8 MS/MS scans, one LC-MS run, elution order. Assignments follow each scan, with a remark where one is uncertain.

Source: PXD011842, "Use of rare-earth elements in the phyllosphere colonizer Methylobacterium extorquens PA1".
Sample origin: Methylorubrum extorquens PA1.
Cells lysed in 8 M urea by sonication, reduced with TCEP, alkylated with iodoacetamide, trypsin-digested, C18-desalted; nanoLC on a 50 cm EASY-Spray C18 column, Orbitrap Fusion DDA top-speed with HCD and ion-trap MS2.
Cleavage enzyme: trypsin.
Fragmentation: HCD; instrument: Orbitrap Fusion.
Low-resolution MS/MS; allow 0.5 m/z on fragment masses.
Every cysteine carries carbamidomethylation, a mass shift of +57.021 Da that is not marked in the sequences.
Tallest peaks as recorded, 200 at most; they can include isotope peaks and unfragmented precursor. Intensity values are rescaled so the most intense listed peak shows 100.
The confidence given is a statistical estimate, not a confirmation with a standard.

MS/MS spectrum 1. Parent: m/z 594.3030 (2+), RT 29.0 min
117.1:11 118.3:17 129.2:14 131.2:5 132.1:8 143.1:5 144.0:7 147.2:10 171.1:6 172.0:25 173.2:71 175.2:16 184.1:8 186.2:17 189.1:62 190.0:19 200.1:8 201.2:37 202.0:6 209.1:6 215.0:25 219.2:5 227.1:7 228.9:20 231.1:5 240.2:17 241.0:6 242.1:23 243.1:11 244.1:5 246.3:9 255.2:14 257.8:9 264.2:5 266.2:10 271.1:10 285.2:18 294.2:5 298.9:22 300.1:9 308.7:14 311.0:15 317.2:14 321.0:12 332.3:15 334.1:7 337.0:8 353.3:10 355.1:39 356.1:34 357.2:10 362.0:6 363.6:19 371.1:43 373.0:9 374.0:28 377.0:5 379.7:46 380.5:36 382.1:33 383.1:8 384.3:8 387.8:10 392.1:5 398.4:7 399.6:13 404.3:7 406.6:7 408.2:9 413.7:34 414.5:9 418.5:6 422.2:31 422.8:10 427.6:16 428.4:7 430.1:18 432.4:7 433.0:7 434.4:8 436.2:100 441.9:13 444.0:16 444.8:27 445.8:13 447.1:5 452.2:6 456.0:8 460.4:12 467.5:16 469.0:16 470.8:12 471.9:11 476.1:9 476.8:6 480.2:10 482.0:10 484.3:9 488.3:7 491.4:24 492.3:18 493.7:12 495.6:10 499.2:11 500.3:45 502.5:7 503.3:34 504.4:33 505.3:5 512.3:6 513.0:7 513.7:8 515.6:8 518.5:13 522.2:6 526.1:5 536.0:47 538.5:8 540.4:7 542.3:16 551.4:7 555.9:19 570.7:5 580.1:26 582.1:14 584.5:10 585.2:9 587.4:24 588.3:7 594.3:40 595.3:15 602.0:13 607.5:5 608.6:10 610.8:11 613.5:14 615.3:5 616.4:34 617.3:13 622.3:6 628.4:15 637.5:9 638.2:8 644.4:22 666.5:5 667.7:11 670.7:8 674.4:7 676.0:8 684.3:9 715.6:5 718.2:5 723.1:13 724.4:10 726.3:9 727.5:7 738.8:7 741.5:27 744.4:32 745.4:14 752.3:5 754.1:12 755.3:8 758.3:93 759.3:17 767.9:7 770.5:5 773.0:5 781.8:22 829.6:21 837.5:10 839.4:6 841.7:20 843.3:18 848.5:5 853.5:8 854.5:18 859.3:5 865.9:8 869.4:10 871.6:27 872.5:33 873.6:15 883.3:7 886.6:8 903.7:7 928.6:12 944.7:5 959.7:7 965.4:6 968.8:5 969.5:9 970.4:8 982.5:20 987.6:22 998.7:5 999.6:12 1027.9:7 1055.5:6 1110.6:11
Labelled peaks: nothing assigned
Candidate: unidentified

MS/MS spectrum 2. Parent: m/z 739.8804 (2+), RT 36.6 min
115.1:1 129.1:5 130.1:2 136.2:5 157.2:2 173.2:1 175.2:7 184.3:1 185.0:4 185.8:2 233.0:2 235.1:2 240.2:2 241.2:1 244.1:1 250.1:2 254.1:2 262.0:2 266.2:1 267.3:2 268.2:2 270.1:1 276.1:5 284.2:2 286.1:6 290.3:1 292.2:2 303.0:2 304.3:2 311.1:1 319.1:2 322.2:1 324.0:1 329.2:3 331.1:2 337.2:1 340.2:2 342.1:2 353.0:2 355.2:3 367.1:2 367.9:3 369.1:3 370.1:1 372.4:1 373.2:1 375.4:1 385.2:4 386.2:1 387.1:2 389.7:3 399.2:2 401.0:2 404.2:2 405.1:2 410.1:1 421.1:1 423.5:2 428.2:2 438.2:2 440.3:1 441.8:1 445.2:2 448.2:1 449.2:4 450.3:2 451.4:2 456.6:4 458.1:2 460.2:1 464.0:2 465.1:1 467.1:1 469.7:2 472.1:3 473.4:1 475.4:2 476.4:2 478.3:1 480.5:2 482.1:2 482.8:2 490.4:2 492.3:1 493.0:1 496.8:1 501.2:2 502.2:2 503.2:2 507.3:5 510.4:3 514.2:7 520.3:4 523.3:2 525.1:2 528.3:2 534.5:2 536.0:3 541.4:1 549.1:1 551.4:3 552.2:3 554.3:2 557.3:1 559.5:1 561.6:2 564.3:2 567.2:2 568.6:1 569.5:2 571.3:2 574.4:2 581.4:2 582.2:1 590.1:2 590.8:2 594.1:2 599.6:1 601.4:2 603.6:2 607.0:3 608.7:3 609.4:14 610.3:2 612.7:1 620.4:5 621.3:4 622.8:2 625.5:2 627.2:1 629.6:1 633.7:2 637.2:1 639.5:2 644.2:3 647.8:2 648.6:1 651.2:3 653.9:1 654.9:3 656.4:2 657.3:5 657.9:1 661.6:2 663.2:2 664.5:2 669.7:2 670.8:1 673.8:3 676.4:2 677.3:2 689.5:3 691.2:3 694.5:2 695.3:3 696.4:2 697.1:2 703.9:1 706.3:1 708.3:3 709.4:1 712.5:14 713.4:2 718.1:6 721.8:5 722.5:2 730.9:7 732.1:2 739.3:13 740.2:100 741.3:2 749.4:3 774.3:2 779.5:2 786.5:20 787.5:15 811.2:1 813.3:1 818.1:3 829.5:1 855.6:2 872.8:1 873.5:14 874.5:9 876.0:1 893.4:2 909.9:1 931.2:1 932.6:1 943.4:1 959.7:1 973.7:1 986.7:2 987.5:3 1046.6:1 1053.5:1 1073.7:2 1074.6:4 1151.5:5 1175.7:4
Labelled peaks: 786.5 y8; 873.5 y9; 874.5 y9 iso1; 689.5 y7; 986.7 y10; 405.1 b4; 1073.7 y11; 304.3 b3; 448.2 y4; 492.3 b5
Candidate: TTTTSLSPVAAGDTR as its M+1 isotope
Estimated probability: 0.90

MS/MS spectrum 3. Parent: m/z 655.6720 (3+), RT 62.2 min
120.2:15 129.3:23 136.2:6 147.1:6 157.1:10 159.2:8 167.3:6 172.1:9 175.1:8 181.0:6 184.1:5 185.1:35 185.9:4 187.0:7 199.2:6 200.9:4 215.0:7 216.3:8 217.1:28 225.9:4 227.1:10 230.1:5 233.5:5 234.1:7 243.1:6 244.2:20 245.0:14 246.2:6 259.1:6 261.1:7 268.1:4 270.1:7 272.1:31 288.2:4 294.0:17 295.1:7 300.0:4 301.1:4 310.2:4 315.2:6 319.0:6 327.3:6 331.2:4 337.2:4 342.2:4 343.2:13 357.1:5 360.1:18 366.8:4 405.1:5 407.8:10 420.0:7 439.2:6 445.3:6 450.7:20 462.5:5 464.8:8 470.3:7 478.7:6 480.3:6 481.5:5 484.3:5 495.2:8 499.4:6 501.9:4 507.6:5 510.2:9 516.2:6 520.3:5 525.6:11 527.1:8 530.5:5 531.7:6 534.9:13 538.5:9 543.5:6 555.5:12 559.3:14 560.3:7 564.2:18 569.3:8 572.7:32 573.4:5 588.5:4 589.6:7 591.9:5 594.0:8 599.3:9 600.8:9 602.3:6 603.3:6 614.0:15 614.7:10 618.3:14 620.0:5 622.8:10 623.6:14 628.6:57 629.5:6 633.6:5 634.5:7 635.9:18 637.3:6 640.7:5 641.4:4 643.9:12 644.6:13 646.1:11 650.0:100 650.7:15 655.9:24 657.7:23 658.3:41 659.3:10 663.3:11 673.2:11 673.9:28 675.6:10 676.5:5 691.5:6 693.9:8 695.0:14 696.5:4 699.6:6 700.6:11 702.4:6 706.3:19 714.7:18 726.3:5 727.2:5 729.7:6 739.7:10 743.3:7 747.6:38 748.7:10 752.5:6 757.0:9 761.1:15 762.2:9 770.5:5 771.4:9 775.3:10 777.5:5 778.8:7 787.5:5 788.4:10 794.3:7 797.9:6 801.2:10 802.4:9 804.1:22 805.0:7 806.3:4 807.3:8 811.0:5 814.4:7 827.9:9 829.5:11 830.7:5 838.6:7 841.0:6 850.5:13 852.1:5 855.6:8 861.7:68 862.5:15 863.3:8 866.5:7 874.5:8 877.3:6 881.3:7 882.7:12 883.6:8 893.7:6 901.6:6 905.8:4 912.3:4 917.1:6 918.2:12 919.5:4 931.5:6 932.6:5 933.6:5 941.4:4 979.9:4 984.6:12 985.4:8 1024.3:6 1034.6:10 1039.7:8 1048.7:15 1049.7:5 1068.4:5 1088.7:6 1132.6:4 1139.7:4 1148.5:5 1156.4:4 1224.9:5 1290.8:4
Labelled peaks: nothing assigned
Candidate: no confident match

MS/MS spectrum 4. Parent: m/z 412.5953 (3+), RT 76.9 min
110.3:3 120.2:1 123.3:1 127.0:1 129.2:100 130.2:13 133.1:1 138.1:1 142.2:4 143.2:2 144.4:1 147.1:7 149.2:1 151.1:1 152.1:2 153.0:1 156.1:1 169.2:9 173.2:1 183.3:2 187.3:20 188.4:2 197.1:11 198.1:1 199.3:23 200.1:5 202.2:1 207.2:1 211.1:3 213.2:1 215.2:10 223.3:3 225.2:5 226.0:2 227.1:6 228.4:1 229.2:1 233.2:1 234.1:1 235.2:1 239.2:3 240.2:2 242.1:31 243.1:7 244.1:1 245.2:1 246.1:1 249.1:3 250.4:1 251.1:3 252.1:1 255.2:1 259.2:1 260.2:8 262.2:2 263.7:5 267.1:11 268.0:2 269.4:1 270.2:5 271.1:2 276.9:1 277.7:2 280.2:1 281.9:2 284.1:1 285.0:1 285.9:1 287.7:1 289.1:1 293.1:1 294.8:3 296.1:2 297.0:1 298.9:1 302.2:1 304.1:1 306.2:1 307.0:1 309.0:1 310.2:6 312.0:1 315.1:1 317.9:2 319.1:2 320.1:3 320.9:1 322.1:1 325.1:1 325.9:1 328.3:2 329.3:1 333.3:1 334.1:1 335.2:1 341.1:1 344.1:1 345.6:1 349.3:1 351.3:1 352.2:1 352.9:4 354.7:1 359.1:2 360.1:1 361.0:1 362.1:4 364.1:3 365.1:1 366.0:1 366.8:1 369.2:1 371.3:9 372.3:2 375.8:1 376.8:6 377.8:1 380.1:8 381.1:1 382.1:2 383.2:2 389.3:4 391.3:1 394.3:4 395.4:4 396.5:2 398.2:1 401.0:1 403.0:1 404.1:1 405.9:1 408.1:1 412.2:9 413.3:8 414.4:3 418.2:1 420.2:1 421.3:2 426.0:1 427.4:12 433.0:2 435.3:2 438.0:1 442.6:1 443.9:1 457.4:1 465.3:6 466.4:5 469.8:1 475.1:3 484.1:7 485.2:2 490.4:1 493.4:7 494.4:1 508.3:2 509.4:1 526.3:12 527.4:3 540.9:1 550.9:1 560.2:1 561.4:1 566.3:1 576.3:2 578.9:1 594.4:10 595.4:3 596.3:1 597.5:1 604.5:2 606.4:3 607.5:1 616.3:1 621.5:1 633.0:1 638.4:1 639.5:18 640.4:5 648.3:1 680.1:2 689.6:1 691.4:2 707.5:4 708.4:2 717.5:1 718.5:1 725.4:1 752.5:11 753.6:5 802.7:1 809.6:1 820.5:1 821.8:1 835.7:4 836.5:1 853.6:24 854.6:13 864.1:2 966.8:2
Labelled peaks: nothing assigned
Candidate: unassigned

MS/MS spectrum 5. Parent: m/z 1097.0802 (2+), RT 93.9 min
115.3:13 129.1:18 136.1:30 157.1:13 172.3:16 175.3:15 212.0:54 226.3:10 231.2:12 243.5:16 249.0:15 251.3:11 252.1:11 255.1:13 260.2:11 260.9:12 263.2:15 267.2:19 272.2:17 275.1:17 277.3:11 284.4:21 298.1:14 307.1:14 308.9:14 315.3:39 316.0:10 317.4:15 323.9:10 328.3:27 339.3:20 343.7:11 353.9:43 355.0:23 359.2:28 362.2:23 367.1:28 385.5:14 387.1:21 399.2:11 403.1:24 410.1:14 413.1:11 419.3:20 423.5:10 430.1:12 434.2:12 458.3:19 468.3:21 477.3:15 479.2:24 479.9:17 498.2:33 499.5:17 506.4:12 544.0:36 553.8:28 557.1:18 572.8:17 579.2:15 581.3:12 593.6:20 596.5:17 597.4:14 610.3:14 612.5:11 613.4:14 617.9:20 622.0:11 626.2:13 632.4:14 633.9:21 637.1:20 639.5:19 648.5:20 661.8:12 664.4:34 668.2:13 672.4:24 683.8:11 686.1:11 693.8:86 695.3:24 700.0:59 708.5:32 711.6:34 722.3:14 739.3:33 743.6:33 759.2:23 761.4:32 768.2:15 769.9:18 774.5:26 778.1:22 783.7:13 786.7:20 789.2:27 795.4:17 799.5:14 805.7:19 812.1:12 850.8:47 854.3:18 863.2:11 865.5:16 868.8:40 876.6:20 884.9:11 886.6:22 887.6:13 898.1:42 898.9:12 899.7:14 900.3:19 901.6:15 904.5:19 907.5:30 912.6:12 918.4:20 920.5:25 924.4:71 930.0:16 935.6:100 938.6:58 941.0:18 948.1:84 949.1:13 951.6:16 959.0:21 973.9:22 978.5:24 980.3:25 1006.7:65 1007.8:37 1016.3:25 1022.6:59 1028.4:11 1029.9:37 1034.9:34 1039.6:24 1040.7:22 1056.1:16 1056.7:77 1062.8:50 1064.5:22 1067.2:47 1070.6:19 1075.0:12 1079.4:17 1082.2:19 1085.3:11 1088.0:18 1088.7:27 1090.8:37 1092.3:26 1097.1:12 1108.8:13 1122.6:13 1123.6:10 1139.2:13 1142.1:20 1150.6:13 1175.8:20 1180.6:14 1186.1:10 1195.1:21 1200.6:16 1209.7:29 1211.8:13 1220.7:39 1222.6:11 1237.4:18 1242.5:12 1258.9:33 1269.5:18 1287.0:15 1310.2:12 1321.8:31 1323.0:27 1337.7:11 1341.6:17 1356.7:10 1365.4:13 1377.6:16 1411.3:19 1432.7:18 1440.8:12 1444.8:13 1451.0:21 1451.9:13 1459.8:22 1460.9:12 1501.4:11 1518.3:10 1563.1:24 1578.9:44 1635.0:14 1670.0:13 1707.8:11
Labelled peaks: nothing assigned
Candidate: not identified

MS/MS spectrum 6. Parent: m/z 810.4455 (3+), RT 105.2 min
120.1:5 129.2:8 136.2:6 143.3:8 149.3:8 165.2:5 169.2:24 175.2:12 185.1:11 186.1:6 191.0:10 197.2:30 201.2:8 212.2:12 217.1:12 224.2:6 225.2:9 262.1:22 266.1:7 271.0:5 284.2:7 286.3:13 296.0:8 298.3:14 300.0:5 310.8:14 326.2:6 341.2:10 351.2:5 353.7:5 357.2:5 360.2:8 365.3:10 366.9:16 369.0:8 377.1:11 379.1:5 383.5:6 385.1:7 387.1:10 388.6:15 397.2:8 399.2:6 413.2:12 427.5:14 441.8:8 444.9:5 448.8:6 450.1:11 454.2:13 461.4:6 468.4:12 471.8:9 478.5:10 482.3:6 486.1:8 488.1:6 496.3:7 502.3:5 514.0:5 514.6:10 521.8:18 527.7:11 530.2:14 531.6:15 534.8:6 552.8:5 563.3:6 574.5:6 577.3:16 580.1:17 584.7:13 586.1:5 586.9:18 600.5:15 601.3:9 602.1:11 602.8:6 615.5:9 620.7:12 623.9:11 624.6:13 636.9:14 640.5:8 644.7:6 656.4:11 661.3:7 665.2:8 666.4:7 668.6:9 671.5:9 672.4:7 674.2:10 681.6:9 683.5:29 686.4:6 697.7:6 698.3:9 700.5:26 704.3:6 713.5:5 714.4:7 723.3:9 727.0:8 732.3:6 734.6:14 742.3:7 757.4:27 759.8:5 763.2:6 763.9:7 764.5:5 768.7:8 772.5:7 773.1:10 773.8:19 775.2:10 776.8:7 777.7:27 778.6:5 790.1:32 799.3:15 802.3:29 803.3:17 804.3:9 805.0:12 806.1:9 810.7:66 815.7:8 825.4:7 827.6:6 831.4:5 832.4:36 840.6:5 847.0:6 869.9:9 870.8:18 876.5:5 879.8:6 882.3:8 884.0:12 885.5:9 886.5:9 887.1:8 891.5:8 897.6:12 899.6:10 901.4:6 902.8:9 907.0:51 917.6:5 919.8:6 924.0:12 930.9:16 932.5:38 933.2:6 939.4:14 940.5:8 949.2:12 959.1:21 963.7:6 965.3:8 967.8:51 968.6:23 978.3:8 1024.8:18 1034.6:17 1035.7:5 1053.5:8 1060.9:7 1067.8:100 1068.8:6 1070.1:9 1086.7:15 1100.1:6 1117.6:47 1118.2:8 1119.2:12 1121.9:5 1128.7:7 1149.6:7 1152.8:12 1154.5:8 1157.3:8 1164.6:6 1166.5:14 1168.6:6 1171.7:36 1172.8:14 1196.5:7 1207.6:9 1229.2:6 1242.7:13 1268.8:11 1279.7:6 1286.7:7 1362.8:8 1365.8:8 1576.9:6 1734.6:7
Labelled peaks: 1067.8 y19²⁺; 967.8 y17²⁺; 1117.6 y20²⁺; 932.5 y16²⁺; 832.4 y14²⁺; 1171.7 y10; 197.2 b2; 777.7 y21³⁺; 169.2 a2; 1034.6 y9; 1172.8 y10 iso1; 175.2 y1; 365.3 b4-H2O; 886.5 b16²⁺; 668.6 b7; 698.3 b13²⁺; 496.3 b5; 136.2 imm. Y; 1035.7 y9 iso1; 120.1 imm. F
Candidate: VPVSLATVYNTLHQFTEAGLLR
Estimated probability: 0.70

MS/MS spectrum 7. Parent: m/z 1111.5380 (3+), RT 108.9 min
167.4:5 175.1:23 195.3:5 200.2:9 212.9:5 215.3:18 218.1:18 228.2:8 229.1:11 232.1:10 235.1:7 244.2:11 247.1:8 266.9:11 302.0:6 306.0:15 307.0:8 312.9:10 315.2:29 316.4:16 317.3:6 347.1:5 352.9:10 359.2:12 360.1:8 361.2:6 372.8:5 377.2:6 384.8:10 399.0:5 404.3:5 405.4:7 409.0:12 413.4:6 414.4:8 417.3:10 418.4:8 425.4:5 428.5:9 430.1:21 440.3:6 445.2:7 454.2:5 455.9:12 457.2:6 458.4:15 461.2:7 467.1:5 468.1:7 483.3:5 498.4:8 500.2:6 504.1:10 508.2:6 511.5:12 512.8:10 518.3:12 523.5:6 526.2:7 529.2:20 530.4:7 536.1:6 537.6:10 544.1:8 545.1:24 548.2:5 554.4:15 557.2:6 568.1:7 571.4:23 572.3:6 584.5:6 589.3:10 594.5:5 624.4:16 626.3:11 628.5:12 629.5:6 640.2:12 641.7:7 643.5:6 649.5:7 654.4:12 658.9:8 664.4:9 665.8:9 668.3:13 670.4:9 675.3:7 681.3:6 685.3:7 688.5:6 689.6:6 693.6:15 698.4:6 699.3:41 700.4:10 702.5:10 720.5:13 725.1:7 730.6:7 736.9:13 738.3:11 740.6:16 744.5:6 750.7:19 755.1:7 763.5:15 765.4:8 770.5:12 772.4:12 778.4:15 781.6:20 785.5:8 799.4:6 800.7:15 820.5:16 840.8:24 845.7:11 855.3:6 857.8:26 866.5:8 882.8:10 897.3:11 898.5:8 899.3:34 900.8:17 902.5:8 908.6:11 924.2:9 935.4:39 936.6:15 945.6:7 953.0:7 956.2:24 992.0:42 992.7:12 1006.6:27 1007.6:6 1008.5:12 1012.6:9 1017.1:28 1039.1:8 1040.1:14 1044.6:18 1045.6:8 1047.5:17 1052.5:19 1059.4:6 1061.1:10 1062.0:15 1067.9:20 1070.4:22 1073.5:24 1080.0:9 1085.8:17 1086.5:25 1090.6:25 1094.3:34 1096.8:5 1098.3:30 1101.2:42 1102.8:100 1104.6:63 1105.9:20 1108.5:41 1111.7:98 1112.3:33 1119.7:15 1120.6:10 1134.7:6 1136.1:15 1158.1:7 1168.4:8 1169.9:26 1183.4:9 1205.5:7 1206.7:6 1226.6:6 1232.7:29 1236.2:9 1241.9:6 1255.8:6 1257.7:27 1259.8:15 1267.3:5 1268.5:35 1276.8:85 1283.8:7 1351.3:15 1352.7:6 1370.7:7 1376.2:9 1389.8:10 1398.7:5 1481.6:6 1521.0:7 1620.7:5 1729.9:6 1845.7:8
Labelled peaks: 699.3 b7; 935.4 y8; 1268.5 y24²⁺; 1232.7 y11; 1006.6 y9; 175.1 y1; 1105.9 parent-H2O³⁺; 820.5 y7; 936.6 y8 iso1; 458.4 b5; 1119.7 y10; 359.2 b4; 700.4 b7 iso1; 882.8 y16²⁺; 1120.6 y10 iso1; 785.5 b16²⁺; 440.3 b5-H2O; 689.6 y6; 1007.6 y9 iso1; 681.3 b7-H2O
Candidate: GDDAVLQVPAGTQVFAEDGETLIADMTEVGQR
Estimated probability: 0.70

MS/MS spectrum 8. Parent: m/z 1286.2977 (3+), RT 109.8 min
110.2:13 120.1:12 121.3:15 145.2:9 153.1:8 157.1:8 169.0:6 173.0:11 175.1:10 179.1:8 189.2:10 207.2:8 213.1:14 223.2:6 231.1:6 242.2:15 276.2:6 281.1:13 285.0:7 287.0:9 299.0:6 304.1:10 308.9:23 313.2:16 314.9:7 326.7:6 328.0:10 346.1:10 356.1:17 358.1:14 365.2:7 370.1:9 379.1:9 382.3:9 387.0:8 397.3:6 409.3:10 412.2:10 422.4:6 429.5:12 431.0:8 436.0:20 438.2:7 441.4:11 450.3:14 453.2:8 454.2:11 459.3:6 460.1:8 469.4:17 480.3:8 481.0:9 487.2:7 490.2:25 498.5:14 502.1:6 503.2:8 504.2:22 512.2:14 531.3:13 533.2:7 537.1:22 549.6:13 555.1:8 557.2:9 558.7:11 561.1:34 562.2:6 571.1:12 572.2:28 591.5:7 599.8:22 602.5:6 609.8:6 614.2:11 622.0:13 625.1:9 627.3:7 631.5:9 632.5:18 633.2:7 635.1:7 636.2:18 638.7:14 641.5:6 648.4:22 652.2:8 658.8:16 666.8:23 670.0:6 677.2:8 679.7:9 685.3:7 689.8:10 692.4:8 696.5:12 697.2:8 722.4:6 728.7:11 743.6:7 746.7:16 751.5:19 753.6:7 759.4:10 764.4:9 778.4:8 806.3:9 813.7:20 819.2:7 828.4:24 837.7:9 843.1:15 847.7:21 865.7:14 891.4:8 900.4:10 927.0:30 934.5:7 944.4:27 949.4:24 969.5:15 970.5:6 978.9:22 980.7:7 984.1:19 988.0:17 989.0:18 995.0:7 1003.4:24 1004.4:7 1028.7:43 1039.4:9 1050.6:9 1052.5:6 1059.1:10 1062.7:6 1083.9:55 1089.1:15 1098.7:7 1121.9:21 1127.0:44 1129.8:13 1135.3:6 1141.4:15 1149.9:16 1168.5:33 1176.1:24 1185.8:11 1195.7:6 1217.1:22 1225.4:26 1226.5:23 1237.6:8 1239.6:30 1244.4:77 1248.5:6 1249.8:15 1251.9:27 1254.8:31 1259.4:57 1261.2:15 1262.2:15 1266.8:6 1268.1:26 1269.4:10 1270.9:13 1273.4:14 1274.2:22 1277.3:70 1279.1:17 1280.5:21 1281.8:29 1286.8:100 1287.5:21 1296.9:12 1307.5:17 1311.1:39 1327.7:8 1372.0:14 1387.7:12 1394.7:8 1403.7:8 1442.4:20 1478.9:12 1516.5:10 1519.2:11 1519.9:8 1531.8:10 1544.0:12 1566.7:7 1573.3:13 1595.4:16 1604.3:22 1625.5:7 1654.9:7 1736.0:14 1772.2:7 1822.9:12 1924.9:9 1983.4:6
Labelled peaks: nothing assigned
Candidate: not identified